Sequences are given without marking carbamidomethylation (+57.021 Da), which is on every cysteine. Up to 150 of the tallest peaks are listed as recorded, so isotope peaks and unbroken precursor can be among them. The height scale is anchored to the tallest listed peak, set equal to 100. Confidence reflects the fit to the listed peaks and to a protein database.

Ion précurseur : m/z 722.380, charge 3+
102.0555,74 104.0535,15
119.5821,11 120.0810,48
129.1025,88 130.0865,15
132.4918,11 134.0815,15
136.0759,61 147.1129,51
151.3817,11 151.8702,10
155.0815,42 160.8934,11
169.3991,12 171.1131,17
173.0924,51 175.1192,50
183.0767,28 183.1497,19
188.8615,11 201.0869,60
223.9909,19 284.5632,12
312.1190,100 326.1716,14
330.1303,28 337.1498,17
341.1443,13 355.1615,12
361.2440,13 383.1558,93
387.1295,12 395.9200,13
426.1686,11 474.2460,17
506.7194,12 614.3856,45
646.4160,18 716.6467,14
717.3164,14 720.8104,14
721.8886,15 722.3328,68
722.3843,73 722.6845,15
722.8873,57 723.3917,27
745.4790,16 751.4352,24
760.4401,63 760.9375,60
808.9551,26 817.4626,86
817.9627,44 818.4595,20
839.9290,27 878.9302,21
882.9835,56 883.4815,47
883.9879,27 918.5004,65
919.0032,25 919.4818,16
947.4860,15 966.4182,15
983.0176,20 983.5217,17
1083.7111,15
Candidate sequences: {"EAEAMNYEGSPIKVTLATLK": "almost certain, 99%"}
Formula: C95H157N23O32S; Intensity explained: 62%; Protein's organism: Homo sapiens
Fragment assignments:
- y1, 147.11
- y3, 361.24
- y6, 646.42
- y7, 745.48
- y10, 1083.71
- y12(2+), 614.39
- y14(2+), 760.44
- y15(2+), 817.46
- y16(2+), 882.98
- y17(2+), 918.50
- y18(2+), 983.02
- b2, 201.09
- b3, 330.13
- y1-18, 129.10
- y1-17, 130.09
- y14-18(2+), 751.44
- y15-17(2+), 808.96
- b2-18, 183.08
- b3-18, 312.12
- b4-18, 383.16
- a1, 102.06
- a2, 173.09
- Imm-M, 104.05
- Imm-Y, 136.08
- y14(2+) iso1, 760.94
- y15(2+) iso1, 817.96
- y15(2+) iso2, 818.46
- y16(2+) iso1, 883.48
- y16(2+) iso2, 883.99
- y17(2+) iso1, 919.00
- y18(2+) iso1, 983.52

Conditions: Derived from Homo sapiens. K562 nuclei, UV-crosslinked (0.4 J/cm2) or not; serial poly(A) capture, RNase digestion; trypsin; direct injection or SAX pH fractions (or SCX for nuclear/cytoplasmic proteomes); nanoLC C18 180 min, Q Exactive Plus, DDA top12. Recorded for this sample: strain: K562; material: nuclear fraction; extract: total protein; method: nanoLC-MS/MS Q Exactive Plus, data-dependent. Fragmentation was carried out by HCD.